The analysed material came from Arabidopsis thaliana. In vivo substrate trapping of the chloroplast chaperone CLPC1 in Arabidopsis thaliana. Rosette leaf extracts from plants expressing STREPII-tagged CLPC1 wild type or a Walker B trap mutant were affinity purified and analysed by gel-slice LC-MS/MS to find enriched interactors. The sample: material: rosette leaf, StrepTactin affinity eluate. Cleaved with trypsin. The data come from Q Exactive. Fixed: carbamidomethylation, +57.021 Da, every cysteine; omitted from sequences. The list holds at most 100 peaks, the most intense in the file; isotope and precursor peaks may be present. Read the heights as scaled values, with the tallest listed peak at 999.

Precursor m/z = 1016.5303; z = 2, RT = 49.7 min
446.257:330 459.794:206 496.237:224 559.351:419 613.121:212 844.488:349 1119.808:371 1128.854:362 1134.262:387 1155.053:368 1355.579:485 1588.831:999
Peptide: DLGGTSTTQEVVDAVIAKLD - 0.60
Observed mass: 2031.046 Da
Explained peaks: 446.26 y4 | 559.35 y5 | 844.49 y8 | 1588.83 y15